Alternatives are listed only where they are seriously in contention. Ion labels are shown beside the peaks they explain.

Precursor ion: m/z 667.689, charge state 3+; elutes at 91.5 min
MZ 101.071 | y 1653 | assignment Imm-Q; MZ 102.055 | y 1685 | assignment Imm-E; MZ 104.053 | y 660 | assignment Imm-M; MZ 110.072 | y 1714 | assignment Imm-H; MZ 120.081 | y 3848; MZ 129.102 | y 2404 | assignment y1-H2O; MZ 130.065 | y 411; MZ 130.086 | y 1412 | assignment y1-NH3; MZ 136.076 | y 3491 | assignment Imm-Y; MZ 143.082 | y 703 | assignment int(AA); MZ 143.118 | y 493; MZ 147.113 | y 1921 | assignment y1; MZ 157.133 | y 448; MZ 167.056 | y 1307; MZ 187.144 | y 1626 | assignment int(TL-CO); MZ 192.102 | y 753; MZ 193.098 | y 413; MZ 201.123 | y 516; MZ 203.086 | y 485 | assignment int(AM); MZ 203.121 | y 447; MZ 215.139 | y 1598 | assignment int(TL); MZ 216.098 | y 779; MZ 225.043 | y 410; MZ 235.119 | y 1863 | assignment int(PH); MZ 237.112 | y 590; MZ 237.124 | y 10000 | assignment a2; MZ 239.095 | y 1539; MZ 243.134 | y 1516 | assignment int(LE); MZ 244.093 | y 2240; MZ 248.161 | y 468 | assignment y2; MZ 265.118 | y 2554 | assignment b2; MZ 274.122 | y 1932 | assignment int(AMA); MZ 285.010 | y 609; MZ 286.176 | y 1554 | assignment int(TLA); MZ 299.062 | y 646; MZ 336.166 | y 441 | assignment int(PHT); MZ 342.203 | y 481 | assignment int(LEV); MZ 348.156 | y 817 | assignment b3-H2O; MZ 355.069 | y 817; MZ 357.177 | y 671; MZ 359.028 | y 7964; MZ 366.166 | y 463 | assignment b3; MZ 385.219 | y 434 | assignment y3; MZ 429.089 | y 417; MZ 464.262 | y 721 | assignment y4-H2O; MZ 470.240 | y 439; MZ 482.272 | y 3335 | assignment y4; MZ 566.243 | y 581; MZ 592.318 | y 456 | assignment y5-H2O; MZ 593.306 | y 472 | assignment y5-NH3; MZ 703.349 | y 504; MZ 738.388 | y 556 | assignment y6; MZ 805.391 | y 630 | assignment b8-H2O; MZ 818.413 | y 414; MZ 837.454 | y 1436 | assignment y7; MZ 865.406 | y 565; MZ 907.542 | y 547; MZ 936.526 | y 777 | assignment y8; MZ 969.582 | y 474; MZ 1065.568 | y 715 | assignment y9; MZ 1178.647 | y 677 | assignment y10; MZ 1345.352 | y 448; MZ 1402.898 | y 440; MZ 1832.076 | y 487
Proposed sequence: TYTLAMAALEVVQQPHTK
How sure: very strong
Backbone bonds with an ion: 11 of 17; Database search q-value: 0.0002; Species: Mus musculus; Residues whose order the peaks leave open: T1-Y2, L4-A8

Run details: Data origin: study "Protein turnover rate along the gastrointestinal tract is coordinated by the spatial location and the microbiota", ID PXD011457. The analysed material came from Mus musculus. Sample details: fraction: SAX fraction pH 3. The sample was digested using trypsin. Fragmentation mode: HCD.